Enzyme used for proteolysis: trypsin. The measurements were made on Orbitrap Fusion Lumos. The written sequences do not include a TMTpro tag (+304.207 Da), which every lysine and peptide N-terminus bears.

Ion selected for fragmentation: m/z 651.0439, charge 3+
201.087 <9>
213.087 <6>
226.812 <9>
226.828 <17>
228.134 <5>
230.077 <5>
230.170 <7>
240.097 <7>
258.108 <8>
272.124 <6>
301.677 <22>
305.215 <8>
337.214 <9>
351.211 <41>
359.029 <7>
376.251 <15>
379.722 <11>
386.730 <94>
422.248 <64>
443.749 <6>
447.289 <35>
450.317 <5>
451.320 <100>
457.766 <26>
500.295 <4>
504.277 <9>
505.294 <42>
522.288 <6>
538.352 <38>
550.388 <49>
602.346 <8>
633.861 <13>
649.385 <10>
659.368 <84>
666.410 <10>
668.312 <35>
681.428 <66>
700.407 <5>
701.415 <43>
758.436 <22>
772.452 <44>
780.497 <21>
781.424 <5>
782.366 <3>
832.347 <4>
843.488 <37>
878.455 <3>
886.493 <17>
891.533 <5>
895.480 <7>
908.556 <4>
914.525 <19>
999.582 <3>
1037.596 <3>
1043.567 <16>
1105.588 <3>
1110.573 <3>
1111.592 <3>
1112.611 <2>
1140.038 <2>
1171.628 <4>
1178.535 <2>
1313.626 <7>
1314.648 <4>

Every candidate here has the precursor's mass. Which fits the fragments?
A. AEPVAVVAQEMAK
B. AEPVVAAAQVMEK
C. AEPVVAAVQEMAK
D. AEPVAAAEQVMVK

Option D, AEPVAAAEQVMVK. Ion matches (b and y): 6 for A, 5 for B, 5 for C and 15 for D.

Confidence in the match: firm
Peak assignments:
451.320,y1 +K
550.388,y2 +V
681.428,y3 +M
780.497,y4 +V
908.556,y5 +Q
1037.596,y6 +E
376.251,b1 +A
505.294,b2 +E
602.346,b3 +P
701.415,b4 +V
772.452,b5 +A
843.488,b6 +A
914.525,b7 +A
1043.567,b8 +E
1171.628,b9 +Q
891.533,y5-NH3
272.124,int(AAE)
305.215,whole tag